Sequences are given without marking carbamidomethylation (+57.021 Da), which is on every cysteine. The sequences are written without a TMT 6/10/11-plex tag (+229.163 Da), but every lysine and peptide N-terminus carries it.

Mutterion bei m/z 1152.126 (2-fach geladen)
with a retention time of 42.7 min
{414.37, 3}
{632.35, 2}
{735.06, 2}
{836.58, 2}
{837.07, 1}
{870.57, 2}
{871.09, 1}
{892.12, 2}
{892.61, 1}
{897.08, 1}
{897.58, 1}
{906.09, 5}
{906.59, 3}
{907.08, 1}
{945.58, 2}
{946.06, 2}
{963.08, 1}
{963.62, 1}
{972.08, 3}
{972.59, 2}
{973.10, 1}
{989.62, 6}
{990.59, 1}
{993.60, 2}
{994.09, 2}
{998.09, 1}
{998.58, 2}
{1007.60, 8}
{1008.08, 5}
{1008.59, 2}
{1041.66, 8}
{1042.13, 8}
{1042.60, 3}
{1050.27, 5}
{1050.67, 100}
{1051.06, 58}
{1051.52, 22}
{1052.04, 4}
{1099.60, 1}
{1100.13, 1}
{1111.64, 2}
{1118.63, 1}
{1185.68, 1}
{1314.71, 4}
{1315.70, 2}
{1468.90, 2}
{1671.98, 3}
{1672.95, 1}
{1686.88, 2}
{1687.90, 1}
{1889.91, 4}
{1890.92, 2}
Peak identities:
* 632.35 = y7
* 989.62 = y8
* 1889.91 = y14
* 414.37 = b2
* 1185.68 = b7
* 1314.71 = b8
* 1671.98 = b9
* 836.58 = b9^2
* 972.08 = b12^2
* 1007.60 = b13^2
* 990.59 = y8 13C
* 1315.70 = b8 13C
* 1672.95 = b9 13C
* 1890.92 = y14 13C
Match: AIPVS(hexnac)REEKPSSAPSS (35%); else other (65%)

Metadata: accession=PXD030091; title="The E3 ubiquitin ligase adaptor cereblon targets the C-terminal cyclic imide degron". The study covers Homo sapiens and Bos taurus. Sample details: material: eye lens; extract: tryptic peptides, high-pH reversed-phase fraction; fraction: 4. The peptides come from proteins digested with trypsin. Instrument: Orbitrap Fusion Lumos, CID. The fragment scans are low resolution (about ±0.5 m/z).